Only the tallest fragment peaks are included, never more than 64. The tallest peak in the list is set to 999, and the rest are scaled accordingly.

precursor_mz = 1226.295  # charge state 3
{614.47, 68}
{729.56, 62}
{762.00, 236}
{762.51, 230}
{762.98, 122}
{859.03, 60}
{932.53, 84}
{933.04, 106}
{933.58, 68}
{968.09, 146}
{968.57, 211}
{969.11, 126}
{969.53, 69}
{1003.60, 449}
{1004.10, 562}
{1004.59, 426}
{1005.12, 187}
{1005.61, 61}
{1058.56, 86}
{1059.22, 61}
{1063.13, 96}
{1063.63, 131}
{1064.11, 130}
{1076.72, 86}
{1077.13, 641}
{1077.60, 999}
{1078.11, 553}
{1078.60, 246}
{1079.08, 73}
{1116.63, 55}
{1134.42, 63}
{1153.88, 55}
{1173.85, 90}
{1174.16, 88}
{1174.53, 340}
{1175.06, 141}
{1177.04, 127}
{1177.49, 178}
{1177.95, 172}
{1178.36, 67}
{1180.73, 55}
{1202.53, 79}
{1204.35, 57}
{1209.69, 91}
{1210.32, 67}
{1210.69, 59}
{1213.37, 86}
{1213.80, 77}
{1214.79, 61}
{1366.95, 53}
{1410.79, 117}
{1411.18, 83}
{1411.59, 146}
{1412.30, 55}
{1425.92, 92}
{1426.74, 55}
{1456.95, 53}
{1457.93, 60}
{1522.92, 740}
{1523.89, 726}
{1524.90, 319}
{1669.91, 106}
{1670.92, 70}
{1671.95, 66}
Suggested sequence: (+304.21)-FSK(+304.21)EEIDQMFAAFPPDVTGN(+0.98)LDYK(+304.21) at M+1
Estimated probability: 75%
Runners-up: (+304.21)-FSK(+304.21)EEIDQ(+0.98)MFAAFPPDVTGNLDYK(+304.21) at M+1 [5%]; (+304.21)-FSK(+304.21)EEIDQ(+0.98)MFAAFPPDVTGN(+0.98)LDYK(+304.21) [5%]
A deamidated peptide is hard to tell from a heavier isotope of the unmodified one.
Fragment assignments, taking the likeliest candidate: y2 (614.47); y11++ (762.51); b9++ (859.03); b10++ (932.53); b11++ (968.09); b12++ (1003.60); b13++ (1077.13); b14-H2O++ (1116.63); b15++ (1174.53); b7 (1457.93); b22-H2O++ (1522.92)

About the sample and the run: Sample: Rattus norvegicus. Sample details: strain: Sprague Dawley; material: primary neonatal cardiomyocytes; treatment: anti-Flag immunoprecipitation; medium: DMEM/F12 with 10% fetal bovine serum; mixed conditions: 3 Flag-MEF2A transfected and 3 non-transfected control IPs. For digestion, trypsin was used. Spectra from Orbitrap Fusion, fragmentation method CID. Fragments were measured at unit resolution, so match them within 0.5 m/z.